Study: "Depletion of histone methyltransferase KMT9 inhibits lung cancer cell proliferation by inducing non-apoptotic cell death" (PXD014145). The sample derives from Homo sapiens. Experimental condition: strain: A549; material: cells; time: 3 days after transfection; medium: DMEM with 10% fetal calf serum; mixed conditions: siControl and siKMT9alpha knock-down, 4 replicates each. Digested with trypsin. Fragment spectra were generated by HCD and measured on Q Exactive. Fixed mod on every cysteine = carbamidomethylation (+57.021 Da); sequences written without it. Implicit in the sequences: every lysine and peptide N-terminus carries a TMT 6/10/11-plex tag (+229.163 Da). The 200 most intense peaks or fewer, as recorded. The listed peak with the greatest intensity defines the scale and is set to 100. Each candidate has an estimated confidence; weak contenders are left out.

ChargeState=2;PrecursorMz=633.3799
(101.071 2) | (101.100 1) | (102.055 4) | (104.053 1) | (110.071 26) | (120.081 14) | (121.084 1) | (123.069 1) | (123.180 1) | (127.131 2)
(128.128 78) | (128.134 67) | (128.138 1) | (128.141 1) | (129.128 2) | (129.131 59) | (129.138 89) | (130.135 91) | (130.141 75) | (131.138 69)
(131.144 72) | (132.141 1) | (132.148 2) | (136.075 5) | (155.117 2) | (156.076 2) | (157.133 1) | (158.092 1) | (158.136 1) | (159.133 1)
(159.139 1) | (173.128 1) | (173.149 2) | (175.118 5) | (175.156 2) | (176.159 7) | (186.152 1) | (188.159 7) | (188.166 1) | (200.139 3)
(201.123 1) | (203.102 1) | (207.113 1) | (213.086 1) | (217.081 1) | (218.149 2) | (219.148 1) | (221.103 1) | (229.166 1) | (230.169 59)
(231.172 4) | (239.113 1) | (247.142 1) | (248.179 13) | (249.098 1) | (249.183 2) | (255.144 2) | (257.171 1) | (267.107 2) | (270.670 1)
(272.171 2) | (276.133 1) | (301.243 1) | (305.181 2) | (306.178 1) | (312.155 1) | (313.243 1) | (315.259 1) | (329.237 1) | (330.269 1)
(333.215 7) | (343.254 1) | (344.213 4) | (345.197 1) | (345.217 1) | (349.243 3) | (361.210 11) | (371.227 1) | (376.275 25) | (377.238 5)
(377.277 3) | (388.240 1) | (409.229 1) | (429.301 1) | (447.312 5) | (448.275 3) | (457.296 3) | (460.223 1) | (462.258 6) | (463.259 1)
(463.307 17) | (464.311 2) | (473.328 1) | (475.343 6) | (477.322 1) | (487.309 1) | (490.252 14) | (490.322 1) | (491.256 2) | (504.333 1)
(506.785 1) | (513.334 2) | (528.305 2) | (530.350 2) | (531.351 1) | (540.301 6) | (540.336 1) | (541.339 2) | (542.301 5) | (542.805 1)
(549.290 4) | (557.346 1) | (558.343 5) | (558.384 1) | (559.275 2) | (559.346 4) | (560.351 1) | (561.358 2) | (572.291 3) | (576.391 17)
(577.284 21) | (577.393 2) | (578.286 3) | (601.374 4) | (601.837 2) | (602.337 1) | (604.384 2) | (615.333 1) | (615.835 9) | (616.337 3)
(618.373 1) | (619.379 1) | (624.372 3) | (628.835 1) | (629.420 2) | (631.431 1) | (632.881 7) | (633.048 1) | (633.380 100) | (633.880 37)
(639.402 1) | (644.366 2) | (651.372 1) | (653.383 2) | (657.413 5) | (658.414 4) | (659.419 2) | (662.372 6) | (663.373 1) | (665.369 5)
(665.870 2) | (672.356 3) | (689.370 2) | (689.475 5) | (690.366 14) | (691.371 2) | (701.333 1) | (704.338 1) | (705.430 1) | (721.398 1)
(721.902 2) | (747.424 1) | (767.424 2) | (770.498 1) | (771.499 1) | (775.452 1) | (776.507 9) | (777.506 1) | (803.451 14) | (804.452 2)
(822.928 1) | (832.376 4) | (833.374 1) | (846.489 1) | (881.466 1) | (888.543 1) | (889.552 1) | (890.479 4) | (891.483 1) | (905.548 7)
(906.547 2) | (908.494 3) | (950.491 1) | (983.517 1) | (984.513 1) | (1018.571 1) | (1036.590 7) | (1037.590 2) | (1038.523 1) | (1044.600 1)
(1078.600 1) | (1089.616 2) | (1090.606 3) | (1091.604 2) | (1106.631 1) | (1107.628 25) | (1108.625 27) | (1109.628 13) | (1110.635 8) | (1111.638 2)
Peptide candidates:
  MESILSK: almost certain
PTMs: only the fixed ones; Elemental formula: C50[13C]8H102N10[15N]2O16S; Theoretical neutral mass: 1264.7467 Da; Share of listed intensity explained: 73%; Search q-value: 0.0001; Taxon: Homo sapiens; Residues whose order the peaks leave open: none
Peak identities: {"376.275": "y1", "463.307": "y2", "576.391": "y3", "689.475": "y4", "776.507": "y5", "905.548": "y6", "361.210": "b1", "490.252": "b2", "577.284": "b3", "690.366": "b4", "803.451": "b5", "890.479": "b6", "558.384": "y3-H2O", "559.275": "b3-H2O", "672.356": "b4-H2O", "333.215": "a1", "462.258": "a2", "549.290": "a3", "662.372": "a4", "775.452": "a5", "624.372": "precursor-H2O(2+)", "633.380": "precursor(2+)", "102.055": "E immonium", "104.053": "M immonium", "230.169": "intact tag", "127.131": "reporter", "128.128": "reporter", "128.134": "reporter", "128.138": "reporter", "128.141": "reporter", "129.128": "reporter", "129.131": "reporter", "129.138": "reporter", "130.135": "reporter", "130.141": "reporter", "131.138": "reporter", "131.144": "reporter", "132.141": "reporter isotope", "132.148": "reporter isotope", "231.172": "intact tag isotope", "377.277": "y1 isotope", "463.259": "a2 isotope", "464.311": "y2 isotope", "491.256": "b2 isotope", "577.393": "y3 isotope", "578.286": "b3 isotope", "633.880": "precursor(2+) isotope", "663.373": "a4 isotope", "691.371": "b4 isotope", "777.506": "y5 isotope", "804.452": "b5 isotope", "891.483": "b6 isotope", "906.547": "y6 isotope"}